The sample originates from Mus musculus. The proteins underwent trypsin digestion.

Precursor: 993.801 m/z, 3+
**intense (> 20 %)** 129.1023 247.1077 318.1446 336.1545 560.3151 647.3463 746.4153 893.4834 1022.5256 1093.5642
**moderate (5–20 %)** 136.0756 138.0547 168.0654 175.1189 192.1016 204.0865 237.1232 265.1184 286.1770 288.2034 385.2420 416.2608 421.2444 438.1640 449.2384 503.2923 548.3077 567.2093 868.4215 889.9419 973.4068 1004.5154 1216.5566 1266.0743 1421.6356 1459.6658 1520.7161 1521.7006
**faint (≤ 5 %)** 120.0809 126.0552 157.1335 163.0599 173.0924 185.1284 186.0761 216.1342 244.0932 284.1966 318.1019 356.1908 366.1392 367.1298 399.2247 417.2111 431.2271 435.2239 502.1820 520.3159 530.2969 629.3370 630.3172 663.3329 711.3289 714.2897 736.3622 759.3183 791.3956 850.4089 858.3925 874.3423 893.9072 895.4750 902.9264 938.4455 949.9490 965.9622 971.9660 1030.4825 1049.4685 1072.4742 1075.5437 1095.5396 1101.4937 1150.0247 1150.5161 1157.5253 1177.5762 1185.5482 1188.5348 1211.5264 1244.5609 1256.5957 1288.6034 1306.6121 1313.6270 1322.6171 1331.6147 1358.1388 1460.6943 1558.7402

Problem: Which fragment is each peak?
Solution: 175.1189 -> y1 +R, 288.2034 -> y2 +L, 416.2608 -> y3 +Q, 503.2923 -> y4 +S, 560.3151 -> y5 +G, 647.3463 -> y6 +S, 746.4153 -> y7 +V, 893.4834 -> y8 +F, 1022.5256 -> y9 +E, 1093.5642 -> y10 +A, 1244.5609 -> y11 +C[+47.9847], 1558.7402 -> y14 +VKS, 965.9622 -> y17++ +KED, 1030.4825 -> y18++ +E, 1216.5566 -> y21++ +DQE, 1266.0743 -> y22++ +V, 1322.6171 -> y23++ +L, 1358.1388 -> y24++ +A, 265.1184 -> b2 +YT, 336.1545 -> b3 +A, 449.2384 -> b4 +L, 548.3077 -> b5 +V, 663.3329 -> b6 +D, 791.3956 -> b7 +Q, 1049.4685 -> b9 +EE, 1177.5762 -> b10 +K, 1306.6121 -> b11 +E, 1421.6356 -> b12 +D, 711.3289 -> b12++, 1520.7161 -> b13 +V, 868.4215 -> b15++ +KS, 629.3370 -> y6-H2O, 630.3172 -> y6-NH3, 1004.5154 -> y9-H2O, 1075.5437 -> y10-H2O, 1150.0247 -> y20-H2O++, 1150.5161 -> y20-NH3++, 1313.6270 -> y23-H2O++, 247.1077 -> b2-H2O, 318.1446 -> b3-H2O, 431.2271 -> b4-H2O, 530.2969 -> b5-H2O, 1288.6034 -> b11-H2O, 237.1232 -> a2, 421.2444 -> a4, 520.3159 -> a5, 157.1335 -> internal AL-CO, 173.0924 -> internal TA, 185.1284 -> internal AL, 216.1342 -> internal KS, 244.0932 -> internal DQ, 284.1966 -> internal ALV, 286.1770 -> internal TAL, 367.1298 -> internal KSC[+47.9847], 385.2420 -> internal TALV, 399.2247 -> internal ALVD, 438.1640 -> internal KSC[+47.9847]A, 120.0809 -> imm F, 136.0756 -> imm Y

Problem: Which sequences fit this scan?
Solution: YTALVDQEEKEDVKSC[+47.9847]AEFVSGSQLR (fairly confident)

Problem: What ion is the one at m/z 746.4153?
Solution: The identity of the m/z 746.4153 peak is y7: the last 7 residues (VSGSQLR), charge 1+.

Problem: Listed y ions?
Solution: y1, y2, y3, y4, y5, y6, y7, y8, y9, y10, y11, y14, y17, y18, y21, y22, y23 and y24.

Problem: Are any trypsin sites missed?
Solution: The number of missed sites is 2: after K10 and K14.

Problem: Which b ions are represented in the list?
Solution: b2, b3, b4, b5, b6, b7, b9, b10, b11, b12, b13 and b15.